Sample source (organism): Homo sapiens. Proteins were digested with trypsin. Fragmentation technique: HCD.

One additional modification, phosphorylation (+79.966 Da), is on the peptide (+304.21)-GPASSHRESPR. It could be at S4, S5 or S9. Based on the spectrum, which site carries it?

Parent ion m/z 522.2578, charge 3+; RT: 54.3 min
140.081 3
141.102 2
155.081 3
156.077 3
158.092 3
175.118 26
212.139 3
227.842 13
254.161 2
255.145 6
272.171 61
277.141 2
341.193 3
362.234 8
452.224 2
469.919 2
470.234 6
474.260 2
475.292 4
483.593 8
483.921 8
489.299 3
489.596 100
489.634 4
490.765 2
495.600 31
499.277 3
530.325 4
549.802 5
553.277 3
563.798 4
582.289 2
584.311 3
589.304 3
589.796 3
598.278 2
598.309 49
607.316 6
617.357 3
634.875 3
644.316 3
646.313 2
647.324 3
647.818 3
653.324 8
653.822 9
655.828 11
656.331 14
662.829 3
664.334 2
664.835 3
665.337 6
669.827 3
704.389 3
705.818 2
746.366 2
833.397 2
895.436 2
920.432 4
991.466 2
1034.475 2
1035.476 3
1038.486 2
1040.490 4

The evidence from b7(2+) at 499.277, b8(2+) at 563.798 and b5 at 704.389 fits S9 and not S5. Modification at S9 explains b7(2+) at 499.277, b8(2+) at 563.798 and b4 at 617.357; modification at S4 does not. S9 is the modified position, so the peptide reads (+304.21)-GPASSHRES(+79.97)PR.

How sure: 0.99
Interpreted peaks: 158.092 [y1-NH3], 175.118 [y1], 254.161 [y2-H2O], 255.145 [y2-NH3], 272.171 [y2], 341.193 [y3-H3PO4], 362.234 [b1], 470.234 [y4-H3PO4], 489.596 [precursor-H3PO4(3+)], 490.765 [b7-NH3(2+)], 499.277 [b7(2+)], 530.325 [b3], 553.277 [y10-H3PO4(2+)], 563.798 [b8(2+)], 598.309 [b9-H3PO4(2+)], 617.357 [b4], 704.389 [b5]